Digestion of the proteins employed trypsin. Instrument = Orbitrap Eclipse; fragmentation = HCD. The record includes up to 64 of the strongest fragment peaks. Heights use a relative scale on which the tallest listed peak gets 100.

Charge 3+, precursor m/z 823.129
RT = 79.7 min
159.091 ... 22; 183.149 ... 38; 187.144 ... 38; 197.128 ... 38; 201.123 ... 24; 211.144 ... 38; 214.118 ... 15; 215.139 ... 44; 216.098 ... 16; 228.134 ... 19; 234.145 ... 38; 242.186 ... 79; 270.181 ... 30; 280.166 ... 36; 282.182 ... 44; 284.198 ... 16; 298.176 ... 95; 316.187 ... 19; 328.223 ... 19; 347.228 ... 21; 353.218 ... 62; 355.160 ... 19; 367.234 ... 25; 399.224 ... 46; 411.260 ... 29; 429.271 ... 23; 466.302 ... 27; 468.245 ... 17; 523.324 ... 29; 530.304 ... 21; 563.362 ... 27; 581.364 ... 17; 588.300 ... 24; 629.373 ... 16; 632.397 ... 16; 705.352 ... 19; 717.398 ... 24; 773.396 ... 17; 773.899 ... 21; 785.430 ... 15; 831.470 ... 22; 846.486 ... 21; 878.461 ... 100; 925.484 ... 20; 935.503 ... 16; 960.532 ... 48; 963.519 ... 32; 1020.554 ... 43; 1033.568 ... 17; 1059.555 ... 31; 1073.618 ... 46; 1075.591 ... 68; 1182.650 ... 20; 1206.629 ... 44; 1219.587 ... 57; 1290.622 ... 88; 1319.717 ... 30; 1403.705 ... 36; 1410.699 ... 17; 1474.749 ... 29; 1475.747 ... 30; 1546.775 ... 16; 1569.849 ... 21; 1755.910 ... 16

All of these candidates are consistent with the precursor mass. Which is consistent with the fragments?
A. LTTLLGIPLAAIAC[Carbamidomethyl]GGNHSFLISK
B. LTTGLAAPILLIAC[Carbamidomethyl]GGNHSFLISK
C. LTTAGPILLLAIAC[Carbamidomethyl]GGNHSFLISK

A, peptide LTTLLGIPLAAIAC[Carbamidomethyl]GGNHSFLISK. Totals of matched b and y ions: 15 for A, 9 for B and 10 for C.

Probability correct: 99%
Interpreted peaks:
878.461,y17²⁺
298.176,b3-H2O
1290.622,y12
353.218,int PLAA
1219.587,y11
282.182,int PLA
215.139,b2
197.128,b2-H2O
234.145,y2
187.144,a2
1403.705,y13
963.519,y19²⁺
1059.555,y10
1475.747,y14+i
411.260,b4-H2O
1474.749,y14
466.302,int PLAAI
429.271,b4
831.470,y7
773.899,y15²⁺+i
347.228,y3
316.187,b3
328.223,int TLL
773.396,y15²⁺
581.364,b6-H2O
1755.910,y17
284.198,int LLG
785.430,y23³⁺